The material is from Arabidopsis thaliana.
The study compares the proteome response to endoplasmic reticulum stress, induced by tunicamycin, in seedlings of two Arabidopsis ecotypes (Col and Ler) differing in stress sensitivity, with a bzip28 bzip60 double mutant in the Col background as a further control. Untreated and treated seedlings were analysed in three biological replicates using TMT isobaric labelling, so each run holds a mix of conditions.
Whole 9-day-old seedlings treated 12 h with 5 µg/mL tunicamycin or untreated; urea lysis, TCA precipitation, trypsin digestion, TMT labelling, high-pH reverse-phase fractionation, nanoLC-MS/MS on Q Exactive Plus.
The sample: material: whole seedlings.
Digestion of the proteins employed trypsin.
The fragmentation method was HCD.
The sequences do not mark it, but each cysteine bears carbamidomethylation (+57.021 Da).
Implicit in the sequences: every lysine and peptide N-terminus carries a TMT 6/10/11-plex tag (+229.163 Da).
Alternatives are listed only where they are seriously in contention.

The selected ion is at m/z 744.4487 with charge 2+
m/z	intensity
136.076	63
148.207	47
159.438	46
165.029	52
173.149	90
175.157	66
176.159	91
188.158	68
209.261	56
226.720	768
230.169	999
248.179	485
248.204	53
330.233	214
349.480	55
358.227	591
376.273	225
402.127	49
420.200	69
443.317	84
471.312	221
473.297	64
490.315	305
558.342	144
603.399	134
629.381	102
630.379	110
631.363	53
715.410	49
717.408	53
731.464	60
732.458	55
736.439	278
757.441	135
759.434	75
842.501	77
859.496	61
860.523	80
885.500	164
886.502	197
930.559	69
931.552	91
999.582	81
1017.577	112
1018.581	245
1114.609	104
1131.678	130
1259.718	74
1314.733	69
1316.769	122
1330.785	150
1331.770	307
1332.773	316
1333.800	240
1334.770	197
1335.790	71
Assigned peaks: 376.273 [y1] | 490.315 [y2] | 603.399 [y3] | 731.464 [y4] | 859.496 [y5] | 930.559 [y6] | 1017.577 [y7] | 358.227 [b1] | 471.312 [b2] | 558.342 [b3] | 629.381 [b4] | 757.441 [b5] | 885.500 [b6] | 473.297 [y2-NH3] | 842.501 [y5-NH3] | 999.582 [y7-H2O] | 330.233 [a1] | 443.317 [a2] | 230.169 [whole tag] | 732.458 [y4 isotope]
Proposed sequence: QISAQQINK
Posterior probability: 0.99
PTMs: only the fixed ones | Formula: C59[13C]8H116N16[15N]2O19 | From protein: Regulator of nonsense transcripts 1 homolog (UPF1, Q9FJR0) | Neutral mass: 1486.883 Da